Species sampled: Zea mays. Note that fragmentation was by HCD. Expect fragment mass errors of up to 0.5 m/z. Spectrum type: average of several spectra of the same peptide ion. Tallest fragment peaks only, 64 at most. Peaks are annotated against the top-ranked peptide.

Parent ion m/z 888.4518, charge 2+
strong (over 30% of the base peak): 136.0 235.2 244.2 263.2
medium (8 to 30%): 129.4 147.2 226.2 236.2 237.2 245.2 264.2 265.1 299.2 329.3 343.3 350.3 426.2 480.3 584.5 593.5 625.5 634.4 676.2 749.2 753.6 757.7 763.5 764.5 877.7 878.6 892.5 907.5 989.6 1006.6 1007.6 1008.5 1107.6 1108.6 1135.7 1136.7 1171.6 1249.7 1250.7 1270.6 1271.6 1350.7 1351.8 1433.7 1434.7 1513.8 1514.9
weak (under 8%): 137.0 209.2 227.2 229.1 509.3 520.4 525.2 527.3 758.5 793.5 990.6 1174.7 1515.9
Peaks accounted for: y1 at 147.2, y2 at 244.2, y3 at 343.3, y4 at 480.3, y5 at 593.5, y7 at 763.5, y8 at 877.7, y9 at 1006.6, y10 at 1135.7, y11 at 1249.7, y11^2 at 625.5, y12 at 1350.7, y12^2 at 676.2, y13 at 1513.8, y13^2 at 757.7, b2 at 263.2, b3 at 426.2, b4 at 527.3, b12 at 1433.7, y2-H2O at 226.2, y9-NH3 at 989.6, b4-H2O at 509.3, a2 at 235.2, imm(Y) at 136.0, y7 isotope at 764.5, y8 isotope at 878.6, y9 isotope at 1007.6, y10 isotope at 1136.7, y11 isotope at 1250.7, y12 isotope at 1351.8, b12 isotope at 1434.7, y13 isotope at 1514.9
Shortlist: {"VYYTNEENGLLHVPK": "99%"}
Elemental formula: C81H122N20O25
Backbone bonds with an ion: 12 of 14
Order not shown by the fragments: V1-Y2, G9-L10